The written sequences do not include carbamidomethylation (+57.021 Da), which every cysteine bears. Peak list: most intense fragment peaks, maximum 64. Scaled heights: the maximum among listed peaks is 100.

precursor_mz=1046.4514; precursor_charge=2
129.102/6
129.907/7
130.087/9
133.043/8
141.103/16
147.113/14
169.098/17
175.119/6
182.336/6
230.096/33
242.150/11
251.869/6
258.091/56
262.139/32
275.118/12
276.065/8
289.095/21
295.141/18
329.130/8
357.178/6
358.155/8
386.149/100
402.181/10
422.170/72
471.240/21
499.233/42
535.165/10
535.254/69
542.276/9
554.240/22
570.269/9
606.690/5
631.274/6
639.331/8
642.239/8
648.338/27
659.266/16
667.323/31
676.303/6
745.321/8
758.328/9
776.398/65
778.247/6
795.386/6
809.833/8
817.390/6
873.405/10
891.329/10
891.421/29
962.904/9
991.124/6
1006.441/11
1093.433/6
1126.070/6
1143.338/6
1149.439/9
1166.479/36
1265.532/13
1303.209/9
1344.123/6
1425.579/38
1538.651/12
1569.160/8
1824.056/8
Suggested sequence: PAPCQICVCDN[Deamidated]GAILCDK - 0.99
Mass error: -0.5 ppm; Bond coverage: 13 of 17; Source protein: Collagen alpha-2(V) chain (COL5A2, P05997); Organism: Homo sapiens; Stretches of unproven order: P1-A2, P3-Q5, G12-A13
Annotation:
129.102/6 "y1-H2O"
129.907/7 "?"
130.087/9 "y1-NH3"
133.043/8 "Imm-C(cam)"
141.103/16 "a2"
147.113/14 "y1"
169.098/17 "b2"
175.119/6 "?"
182.336/6 "?"
230.096/33 "int PC-CO"
242.150/11 "int QI"
251.869/6 "?"
258.091/56 "int PC"
262.139/32 "y2"
275.118/12 "?"
276.065/8 "int CD"
289.095/21 "int CQ"
295.141/18 "?"
329.130/8 "int APC"
357.178/6 "int N[Deamidated]GAI"
358.155/8 "?"
386.149/100 "int PCQ"
402.181/10 "int CQI"
422.170/72 "y3"
471.240/21 "?"
499.233/42 "int PCQI"
535.165/10 "int CVCD"
535.254/69 "y4"
542.276/9 "?"
554.240/22 "b5"
570.269/9 "?"
606.690/5 "?"
631.274/6 "?"
639.331/8 "a6"
642.239/8 "?"
648.338/27 "y5"
659.266/16 "int PCQIC"
667.323/31 "b6"
676.303/6 "?"
745.321/8 "?"
758.328/9 "int PCQICV"
776.398/65 "y7"
778.247/6 "?"
795.386/6 "?"
809.833/8 "?"
817.390/6 "?"
873.405/10 "y8-H2O"
891.329/10 "?"
891.421/29 "y8"
962.904/9 "?"
991.124/6 "?"
1006.441/11 "y9"
1093.433/6 "?"
1126.070/6 "?"
1143.338/6 "?"
1149.439/9 "y10-NH3"
1166.479/36 "y10"
1265.532/13 "y11"
1303.209/9 "?"
1344.123/6 "?"
1425.579/38 "y12"
1538.651/12 "y13"
1569.160/8 "?"
1824.056/8 "?"

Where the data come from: Sample from Homo sapiens. Proteolysis was carried out with trypsin. Fragmentation technique: HCD.